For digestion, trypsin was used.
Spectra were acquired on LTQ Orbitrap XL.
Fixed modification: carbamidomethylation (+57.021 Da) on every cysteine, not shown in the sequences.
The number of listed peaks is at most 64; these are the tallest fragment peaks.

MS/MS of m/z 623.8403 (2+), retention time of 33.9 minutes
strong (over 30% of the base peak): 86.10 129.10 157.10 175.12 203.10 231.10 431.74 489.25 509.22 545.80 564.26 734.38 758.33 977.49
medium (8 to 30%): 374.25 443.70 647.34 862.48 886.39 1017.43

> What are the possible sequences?
* GVLDKSSADAKR 99%

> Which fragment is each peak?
{"129.10": "a(2)", "734.38": "y(7)", "545.80": "y(10)²⁺", "86.10": "imm(L/I)", "431.74": "y(8)²⁺", "157.10": "b(2)", "175.12": "y(1)", "489.25": "y(9)²⁺", "977.49": "y(9)", "374.25": "y(3)", "647.34": "y(6)", "862.48": "y(8)"}
Further peaks fit a co-eluting peptide: TEMGAGHGGMSGR (2+), giving b(2) 231.10, y(6) 564.26, y(8) 758.33, y(10) 886.39, y(11) 1017.43